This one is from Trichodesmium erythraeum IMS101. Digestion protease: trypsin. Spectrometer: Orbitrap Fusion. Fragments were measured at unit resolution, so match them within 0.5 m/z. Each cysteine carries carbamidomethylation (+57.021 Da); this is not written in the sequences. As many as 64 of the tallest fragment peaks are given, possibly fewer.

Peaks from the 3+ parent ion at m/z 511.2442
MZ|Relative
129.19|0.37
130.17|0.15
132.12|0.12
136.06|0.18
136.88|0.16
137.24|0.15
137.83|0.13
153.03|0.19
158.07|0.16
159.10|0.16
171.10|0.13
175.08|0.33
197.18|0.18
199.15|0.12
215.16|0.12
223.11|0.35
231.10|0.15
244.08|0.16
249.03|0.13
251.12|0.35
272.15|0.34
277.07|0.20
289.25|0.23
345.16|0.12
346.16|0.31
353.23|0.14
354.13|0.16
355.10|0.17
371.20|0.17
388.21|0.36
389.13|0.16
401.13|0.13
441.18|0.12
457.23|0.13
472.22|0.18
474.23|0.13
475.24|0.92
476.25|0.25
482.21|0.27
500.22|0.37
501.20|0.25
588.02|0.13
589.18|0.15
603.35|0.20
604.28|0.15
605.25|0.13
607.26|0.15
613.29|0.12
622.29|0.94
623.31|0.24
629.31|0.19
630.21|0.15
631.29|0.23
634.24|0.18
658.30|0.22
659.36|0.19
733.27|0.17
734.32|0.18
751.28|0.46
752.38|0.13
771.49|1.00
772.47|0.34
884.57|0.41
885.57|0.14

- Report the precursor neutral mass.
  That works out to 1530.711 Da: (m/z − 1.00728) × 3.

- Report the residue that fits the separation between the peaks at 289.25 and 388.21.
  Peak-to-peak difference 98.96; matches valine (V), residue mass 99.07.

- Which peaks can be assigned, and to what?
  y(1) +R at 175.08, y(2) +N at 289.25, y(3) +V at 388.21, y(4) +S at 475.24, y(5) +F at 622.29, y(6) +E at 751.28, b(2) +DQ at 244.08, b(5) +KDF at 634.24, y(1)-NH3 at 158.07, y(2)-NH3 at 272.15, y(3)-NH3 at 371.20, y(4)-H2O at 457.23, b(3)-H2O at 354.13, b(3)-NH3 at 355.10, b(10)-H2O^2+ at 613.29, y(4) isotope at 476.25, y(5) isotope at 623.31, y(6) isotope at 752.38

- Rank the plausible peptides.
  DQKDFFEFSVNR, very strong

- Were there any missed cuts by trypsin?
  The peptide has 1, after K3.